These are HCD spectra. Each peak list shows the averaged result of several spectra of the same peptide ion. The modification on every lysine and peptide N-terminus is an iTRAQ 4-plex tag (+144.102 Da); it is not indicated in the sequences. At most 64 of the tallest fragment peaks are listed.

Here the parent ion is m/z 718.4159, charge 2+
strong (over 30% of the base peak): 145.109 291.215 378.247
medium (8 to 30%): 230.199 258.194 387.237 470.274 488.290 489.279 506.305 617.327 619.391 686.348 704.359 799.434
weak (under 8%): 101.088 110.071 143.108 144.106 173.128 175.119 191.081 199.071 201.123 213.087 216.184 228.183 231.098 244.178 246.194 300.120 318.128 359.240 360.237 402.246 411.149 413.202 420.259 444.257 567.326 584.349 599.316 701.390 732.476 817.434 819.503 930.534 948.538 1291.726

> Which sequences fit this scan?
LETESLLQSK (99%)

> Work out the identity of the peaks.
145.109  tag ion
173.128  internal SL-CO
201.123  internal SL
213.087  internal ET-H2O
230.199  a1
231.098  internal ET
258.194  b1
291.215  y1
300.120  internal TES-H2O
318.128  internal TES
359.240  a2
360.237  y2-H2O
378.247  y2
387.237  b2
470.274  b3-H2O
488.290  y3-H2O
489.279  y3-NH3
506.305  y3
599.316  b4-H2O
617.327  b4
619.391  y4
686.348  b5-H2O
704.359  b5
732.476  y5
799.434  b6-H2O
819.503  y6
930.534  b7

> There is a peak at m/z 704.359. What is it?
The annotation at m/z 704.359 is b5, which stands for the first 5 residues (LETES), charge 1+.

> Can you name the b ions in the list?
b1, b2, b4, b5 and b7.

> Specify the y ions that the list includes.
y1, y2, y3, y4, y5 and y6.